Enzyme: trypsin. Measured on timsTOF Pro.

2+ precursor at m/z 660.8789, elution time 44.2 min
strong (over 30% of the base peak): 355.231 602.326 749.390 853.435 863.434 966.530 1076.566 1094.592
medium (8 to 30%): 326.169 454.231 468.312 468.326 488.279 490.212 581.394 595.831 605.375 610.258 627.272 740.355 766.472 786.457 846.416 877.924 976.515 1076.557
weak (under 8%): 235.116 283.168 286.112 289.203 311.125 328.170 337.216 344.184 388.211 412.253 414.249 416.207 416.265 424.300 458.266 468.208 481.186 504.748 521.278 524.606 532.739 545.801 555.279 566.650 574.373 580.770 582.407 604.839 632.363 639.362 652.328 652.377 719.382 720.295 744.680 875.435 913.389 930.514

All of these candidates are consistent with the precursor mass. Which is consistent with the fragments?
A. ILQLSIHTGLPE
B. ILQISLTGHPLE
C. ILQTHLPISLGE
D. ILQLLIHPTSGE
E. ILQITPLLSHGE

D

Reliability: 0.99
Peaks accounted for: 355.231 is b3; 468.312 is b4; 490.212 is y5; 581.394 is b5; 595.831 is y11-17^2+; 627.272 is y6; 652.377 is precursor-17^2+; 740.355 is y7; 853.435 is y8; 966.530 is y9; 1076.566 is y10-18; 1094.592 is y10